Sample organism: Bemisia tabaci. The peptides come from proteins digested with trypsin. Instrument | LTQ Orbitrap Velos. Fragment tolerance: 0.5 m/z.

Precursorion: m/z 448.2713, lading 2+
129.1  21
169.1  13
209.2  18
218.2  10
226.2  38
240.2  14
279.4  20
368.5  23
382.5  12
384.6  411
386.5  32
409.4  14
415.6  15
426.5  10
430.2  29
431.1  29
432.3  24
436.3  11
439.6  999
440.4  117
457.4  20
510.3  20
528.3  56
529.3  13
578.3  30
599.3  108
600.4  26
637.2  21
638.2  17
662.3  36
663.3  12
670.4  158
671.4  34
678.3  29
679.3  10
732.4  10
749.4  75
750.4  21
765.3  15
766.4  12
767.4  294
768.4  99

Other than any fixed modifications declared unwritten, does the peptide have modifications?
Modifications to report: none.

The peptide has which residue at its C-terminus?
Lysine (K).

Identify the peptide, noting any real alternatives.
{"KPAAAAPAAK": 0.95}

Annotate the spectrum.
528.3: y6
599.3: y7 +A
670.4: y8 +A
767.4: y9 +P
384.6: y9 2+
226.2: b2 +KP
678.3: b8
749.4: b9 +A
129.1: y1-H2O
439.6: precursor-H2O 2+
529.3: y6 M+1
600.4: y7 M+1
671.4: y8 M+1
679.3: b8 M+1
768.4: y9 M+1